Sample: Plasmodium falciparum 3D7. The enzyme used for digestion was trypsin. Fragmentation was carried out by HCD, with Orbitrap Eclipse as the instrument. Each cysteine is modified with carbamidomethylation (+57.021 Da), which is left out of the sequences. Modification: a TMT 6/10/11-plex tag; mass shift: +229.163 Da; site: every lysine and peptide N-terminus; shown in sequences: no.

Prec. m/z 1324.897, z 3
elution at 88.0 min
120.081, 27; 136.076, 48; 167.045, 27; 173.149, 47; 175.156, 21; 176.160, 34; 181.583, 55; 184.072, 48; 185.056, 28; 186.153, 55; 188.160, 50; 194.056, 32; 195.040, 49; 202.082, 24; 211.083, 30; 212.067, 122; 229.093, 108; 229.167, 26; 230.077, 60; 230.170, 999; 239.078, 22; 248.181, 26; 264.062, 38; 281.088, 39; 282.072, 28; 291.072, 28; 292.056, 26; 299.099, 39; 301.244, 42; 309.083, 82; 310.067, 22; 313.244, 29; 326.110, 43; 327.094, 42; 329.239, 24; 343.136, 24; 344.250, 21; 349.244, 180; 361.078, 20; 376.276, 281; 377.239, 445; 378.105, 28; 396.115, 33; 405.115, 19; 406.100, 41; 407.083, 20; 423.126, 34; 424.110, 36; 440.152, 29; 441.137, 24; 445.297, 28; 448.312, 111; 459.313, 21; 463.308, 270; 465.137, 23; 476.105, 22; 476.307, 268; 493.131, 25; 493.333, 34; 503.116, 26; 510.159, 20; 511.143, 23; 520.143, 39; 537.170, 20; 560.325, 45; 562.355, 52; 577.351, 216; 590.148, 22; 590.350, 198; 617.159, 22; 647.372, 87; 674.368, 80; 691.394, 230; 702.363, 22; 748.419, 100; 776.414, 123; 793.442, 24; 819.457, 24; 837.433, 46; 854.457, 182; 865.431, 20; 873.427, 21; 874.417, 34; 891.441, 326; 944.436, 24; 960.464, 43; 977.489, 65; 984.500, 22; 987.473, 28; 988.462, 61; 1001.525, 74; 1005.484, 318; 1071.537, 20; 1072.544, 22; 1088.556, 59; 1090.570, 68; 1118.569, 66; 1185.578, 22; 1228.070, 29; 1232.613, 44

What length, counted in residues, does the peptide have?
The peptide is 30 residues long.

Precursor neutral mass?
3971.669 Da, i.e. (m/z − 1.00728) × 3.

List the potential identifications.
FVNGEDNINNNNNNDNNNDS[+79.9663]DNNSFYNNSK (99%)

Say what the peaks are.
{"120.081": "imm F", "136.076": "imm Y", "184.072": "int. NS-H2O", "202.082": "int. NS", "229.093": "int. NN", "230.077": "int. DN", "230.170": "whole tag", "343.136": "int. NNN", "349.244": "a1", "376.276": "y1", "377.239": "b1", "445.297": "y2-H2O", "448.312": "a2", "463.308": "y2", "476.307": "b2", "560.325": "y3-NH3", "562.355": "a3", "577.351": "y3", "590.350": "b3", "647.372": "b4", "674.368": "y4-NH3", "691.394": "y4", "748.419": "a5", "776.414": "b5", "837.433": "y5-NH3", "854.457": "y5", "873.427": "b6-H2O", "874.417": "b6-NH3", "891.441": "b6", "977.489": "a7", "984.500": "y6-NH3", "987.473": "b7-H2O", "988.462": "b7-NH3", "1001.525": "y6", "1005.484": "b7", "1071.537": "y7-NH3", "1072.544": "y7-NH3 isotope", "1088.556": "y7", "1090.570": "a8", "1118.569": "b8", "1185.578": "y8-NH3", "1232.613": "b9"}

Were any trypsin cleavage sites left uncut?
No missed sites.